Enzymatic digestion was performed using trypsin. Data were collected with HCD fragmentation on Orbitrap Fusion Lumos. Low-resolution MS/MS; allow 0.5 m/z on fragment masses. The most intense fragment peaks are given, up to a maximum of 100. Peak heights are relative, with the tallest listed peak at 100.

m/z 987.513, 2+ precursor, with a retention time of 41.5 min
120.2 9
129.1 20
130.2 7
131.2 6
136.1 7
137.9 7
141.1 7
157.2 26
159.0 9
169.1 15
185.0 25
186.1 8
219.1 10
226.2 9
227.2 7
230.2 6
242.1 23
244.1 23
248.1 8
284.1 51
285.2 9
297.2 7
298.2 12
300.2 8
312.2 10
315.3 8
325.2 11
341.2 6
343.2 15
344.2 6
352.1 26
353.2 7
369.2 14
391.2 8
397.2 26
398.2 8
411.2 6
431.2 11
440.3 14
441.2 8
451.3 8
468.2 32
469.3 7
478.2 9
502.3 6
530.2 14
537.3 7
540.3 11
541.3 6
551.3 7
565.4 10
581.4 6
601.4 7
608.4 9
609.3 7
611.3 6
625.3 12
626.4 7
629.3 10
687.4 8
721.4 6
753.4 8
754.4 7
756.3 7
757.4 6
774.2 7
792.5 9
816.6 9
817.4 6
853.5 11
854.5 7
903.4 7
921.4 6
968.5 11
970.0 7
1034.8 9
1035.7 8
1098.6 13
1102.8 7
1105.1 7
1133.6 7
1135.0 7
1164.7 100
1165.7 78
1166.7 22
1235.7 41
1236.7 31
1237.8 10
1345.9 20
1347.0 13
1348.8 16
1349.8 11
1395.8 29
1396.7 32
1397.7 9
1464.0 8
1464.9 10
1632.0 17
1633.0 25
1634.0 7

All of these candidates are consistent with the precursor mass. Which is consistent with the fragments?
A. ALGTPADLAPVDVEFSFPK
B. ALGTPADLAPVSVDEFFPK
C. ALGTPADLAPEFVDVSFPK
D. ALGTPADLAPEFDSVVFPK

Result: A, ALGTPADLAPVDVEFSFPK. Count of matched b and y ions: 18 for A, 14 for B, 15 for C and 13 for D.

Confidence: secure
Matched peaks: 244.1 -> y2 | 391.2 -> y3 | 478.2 -> y4 | 625.3 -> y5 | 853.5 -> y7 | 968.5 -> y8 | 1164.7 -> y10 | 1235.7 -> y11 | 1348.8 -> y12 | 1632.0 -> y15 | 816.6 -> y15²⁺ | 185.0 -> b2 | 242.1 -> b3 | 343.2 -> b4 | 440.3 -> b5 | 129.1 -> y1-H2O | 226.2 -> y2-H2O | 325.2 -> b4-H2O | 721.4 -> b8-H2O | 792.5 -> b9-H2O | 157.2 -> a2 | 315.3 -> a4 | 608.4 -> b7-H2O or y5-NH3 | 120.2 -> Imm-F | 854.5 -> y7 iso1 | 1165.7 -> y10 iso1 | 1236.7 -> y11 iso1